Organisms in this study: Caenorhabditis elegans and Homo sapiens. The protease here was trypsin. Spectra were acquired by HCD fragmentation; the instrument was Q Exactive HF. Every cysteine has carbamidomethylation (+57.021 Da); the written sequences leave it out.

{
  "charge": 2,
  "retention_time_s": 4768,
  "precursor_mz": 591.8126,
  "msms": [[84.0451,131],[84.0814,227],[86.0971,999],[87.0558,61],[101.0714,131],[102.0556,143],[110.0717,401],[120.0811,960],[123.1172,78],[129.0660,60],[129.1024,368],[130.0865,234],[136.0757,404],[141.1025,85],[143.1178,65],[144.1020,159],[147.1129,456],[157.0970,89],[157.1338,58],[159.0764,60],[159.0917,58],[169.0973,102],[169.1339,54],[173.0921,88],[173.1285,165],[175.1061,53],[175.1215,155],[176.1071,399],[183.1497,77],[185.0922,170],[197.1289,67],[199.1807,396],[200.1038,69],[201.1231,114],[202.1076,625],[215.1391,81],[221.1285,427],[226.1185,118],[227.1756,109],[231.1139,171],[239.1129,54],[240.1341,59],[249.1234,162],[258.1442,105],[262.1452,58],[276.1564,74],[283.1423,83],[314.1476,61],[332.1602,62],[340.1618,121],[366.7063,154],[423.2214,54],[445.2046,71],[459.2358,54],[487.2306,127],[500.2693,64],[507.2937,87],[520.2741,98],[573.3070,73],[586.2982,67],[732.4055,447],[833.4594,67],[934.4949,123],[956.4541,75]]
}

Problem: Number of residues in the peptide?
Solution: It has 10 residues.

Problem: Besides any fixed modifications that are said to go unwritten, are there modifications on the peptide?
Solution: No, nothing to report.

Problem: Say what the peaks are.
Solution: y1 (147.11), y4 (507.29), y6 (732.41), y6^2 (366.71), y7 (833.46), y8 (934.49), b2 (249.12), y1-H2O (129.10), y1-NH3 (130.09), y8-NH3^2 (459.24), b2-H2O (231.11), b3-H2O (332.16), a2 (221.13), int(PQN) (340.16), int(PQNF) (487.23), int(PQNFV) (586.30), immonium Q-NH3 (84.05), immonium K-NH3 (84.08), immonium N (87.06), immonium Q (101.07), immonium F (120.08)

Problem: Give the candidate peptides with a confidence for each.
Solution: FTTTPQNFVK 99%

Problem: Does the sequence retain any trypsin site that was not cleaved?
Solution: Zero missed sites.

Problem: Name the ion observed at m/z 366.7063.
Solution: m/z 366.7063 corresponds to y6^2, i.e. the last 6 residues (PQNFVK), charge 2+.

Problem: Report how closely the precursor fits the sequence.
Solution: The mass error is +2.2 ppm, as the calculated m/z is 591.8113.

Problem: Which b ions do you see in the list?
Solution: b2.